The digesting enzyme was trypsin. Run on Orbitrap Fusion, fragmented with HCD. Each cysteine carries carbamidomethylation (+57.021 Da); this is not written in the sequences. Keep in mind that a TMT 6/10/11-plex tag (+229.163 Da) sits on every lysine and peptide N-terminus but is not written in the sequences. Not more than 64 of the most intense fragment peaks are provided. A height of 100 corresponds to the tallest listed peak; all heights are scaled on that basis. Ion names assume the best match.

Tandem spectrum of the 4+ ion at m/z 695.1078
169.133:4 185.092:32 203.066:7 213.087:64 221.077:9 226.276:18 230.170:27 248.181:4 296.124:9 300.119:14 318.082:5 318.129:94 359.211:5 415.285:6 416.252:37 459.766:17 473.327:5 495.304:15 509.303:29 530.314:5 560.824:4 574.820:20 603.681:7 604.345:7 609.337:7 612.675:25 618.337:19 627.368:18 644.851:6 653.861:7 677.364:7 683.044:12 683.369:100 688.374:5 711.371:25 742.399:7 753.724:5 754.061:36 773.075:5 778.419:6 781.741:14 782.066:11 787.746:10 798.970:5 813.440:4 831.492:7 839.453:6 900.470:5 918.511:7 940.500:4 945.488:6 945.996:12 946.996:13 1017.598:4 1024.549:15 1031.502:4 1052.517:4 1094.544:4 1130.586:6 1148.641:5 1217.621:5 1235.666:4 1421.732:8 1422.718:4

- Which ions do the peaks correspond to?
  y2 +DS at 221.077; y3 +P at 318.129; b1 +E at 359.211; b3 +KD at 831.492; b3^2 at 416.252; b4^2 +S at 459.766; b5 +V at 1017.598; b5^2 at 509.303; b6 +M at 1148.641; b6^2 at 574.820; b7 +S at 1235.666; b7^2 at 618.337; b8^2 +A at 653.861; b9 +N[Deamidated] at 1421.732; b9^2 at 711.371; b11^3 +GK at 612.675; b13^2 +PD at 1024.549; b13^3 at 683.369; b15^2 +PD at 1130.586; b15^3 at 754.061; b16^3 +T at 787.746; y2-H2O at 203.066; y3-H2O at 300.119; b7-H2O^2 at 609.337; b8-H2O^2 at 644.851; internal-PD-CO at 185.092; internal-PD at 213.087; internal-GK at 415.285; internal-N[Deamidated]GK at 530.314; internal-N[Deamidated]GKP at 627.368; tag ion at 230.170

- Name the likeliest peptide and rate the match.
  EKDSVMSAN[Deamidated]GKPDPDTVPDS (confidence 0.98)